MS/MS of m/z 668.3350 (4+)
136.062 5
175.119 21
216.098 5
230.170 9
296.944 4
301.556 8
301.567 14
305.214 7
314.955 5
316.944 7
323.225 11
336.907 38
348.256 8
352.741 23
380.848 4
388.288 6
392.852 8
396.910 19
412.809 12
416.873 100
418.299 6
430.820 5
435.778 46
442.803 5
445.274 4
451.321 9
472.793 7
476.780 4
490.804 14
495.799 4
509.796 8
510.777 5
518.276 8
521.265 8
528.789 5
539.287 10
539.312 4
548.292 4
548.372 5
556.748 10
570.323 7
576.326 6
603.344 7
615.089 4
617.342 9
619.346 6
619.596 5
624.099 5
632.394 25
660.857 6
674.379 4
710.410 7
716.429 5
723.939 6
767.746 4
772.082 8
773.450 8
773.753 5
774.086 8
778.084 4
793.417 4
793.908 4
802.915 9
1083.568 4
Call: [TMTpro]-RETVVESQSSQS[Phospho]PS[Phospho]PK[TMTpro]R (moderate); else [TMTpro]-RETVVESQSS[Phospho]QSPS[Phospho]PK[TMTpro]R (very weak)
Same sequence; the site is what is uncertain.
Protein: MKIAA3013 protein (Scaf11, Q6ZPE9); Organism: Mus musculus
Fragment matches, assuming the first: 175.119 [y1 +R]; 352.741 [y3^2 +PK[TMTpro]]; 445.274 [b5^2]; 509.796 [b6^2 +E]; 617.342 [b8^2 +SQ]; 660.857 [b9^2 +S]; 435.778 [y5-H3PO4^2]; 674.379 [b3-NH3]; 773.450 [b4-NH3]; 802.915 [b12-H3PO4^2]; 305.214 [whole tag]

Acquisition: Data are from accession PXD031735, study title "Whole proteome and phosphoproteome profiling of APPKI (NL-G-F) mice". organism=Mus musculus. Conditions of this sample: material: brain. Protein cleavage by trypsin. Spectra from Q Exactive HF, fragmentation method HCD.